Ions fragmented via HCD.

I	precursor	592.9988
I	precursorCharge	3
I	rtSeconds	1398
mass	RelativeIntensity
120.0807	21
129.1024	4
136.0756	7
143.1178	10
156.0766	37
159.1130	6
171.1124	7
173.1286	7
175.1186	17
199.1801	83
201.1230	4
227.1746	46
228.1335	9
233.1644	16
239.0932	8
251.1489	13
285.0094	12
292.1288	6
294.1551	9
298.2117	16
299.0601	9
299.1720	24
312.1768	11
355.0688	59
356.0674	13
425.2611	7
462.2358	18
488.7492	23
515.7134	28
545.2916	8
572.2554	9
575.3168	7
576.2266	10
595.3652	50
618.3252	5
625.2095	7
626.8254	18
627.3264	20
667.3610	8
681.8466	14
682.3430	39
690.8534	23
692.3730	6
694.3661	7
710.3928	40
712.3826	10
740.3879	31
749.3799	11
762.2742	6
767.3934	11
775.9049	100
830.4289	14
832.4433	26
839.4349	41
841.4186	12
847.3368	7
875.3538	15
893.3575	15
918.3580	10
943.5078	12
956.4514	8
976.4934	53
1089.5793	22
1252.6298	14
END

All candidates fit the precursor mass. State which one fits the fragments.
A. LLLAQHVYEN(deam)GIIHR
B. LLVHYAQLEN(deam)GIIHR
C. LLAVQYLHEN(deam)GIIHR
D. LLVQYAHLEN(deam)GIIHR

LLAVQYLHEN(deam)GIIHR (C). b and y ions that find a matching peak: 9 for A, 9 for B, 18 for C and 11 for D.

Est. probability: 99%
Ion assignments: imm Y 136.0756, AV-CO internal 143.1178, AV internal 171.1124, y1 175.1186, a2 199.1801, b2 227.1746, VQ internal 228.1335, LH internal 251.1489, QY internal 292.1288, b3 298.2117, AVQ internal 299.1720, y2 312.1768, y3 425.2611, AVQY internal 462.2358, y8++ 488.7492, y9++ 545.2916, y5 595.3652, y10++ 626.8254, y10++ 13C 627.3264, y11-H2O++ 681.8466, y11-NH3++ 682.3430, y11++ 690.8534, y6 710.3928, y12++ 740.3879, y13-NH3++ 767.3934, y13++ 775.9049, y14++ 832.4433, y7 839.4349, y8 976.4934, y9 1089.5793, y10 1252.6298